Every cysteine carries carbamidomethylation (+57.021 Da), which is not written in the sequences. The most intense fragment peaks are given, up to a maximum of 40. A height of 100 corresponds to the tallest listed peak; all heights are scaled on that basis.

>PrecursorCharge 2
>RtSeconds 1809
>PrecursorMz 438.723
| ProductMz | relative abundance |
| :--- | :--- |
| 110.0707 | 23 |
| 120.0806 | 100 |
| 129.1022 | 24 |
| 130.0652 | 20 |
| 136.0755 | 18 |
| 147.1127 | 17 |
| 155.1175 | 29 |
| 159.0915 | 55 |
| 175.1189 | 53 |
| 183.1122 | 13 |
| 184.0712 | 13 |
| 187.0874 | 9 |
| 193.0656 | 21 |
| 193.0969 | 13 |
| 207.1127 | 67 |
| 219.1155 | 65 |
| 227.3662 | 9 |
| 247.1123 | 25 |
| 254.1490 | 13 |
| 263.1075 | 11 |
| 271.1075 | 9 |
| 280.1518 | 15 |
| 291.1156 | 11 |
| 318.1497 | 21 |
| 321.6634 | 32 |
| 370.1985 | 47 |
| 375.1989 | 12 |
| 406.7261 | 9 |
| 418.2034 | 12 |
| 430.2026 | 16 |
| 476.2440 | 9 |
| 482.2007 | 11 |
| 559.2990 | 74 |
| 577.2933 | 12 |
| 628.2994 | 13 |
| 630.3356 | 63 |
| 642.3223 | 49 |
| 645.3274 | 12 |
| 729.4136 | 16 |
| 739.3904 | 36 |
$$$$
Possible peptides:
  M[+15.9949]VAPWTR - 99%
Monoisotopic mass: 875.4324 Da; Backbone bonds with an ion: 4 of 6; Protein match: Lysosomal-associated transmembrane protein 4B (LAPTM4B, Q86VI4); Protein positions: 94-100; Organism: Homo sapiens
Peaks accounted for:
- W immonium, 159.0915
- y1, 175.1189
- b2-CH4SO, 183.1122
- a2, 219.1155
- b2, 247.1123
- b3-CH4SO, 254.1490
- y4++, 280.1518
- b3, 318.1497
- precursor-CH4SO++, 406.7261
- precursor-NH3++, 430.2026
- y4, 559.2990
- y5, 630.3356
- y6, 729.4136

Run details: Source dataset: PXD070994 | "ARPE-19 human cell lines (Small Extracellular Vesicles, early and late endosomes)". Taxon: Homo sapiens. Conditions of this sample: strain: ARPE-19; material: small extracellular vesicles. Proteins were subjected to digestion with trypsin. Mass spectrometer used: Q Exactive HF.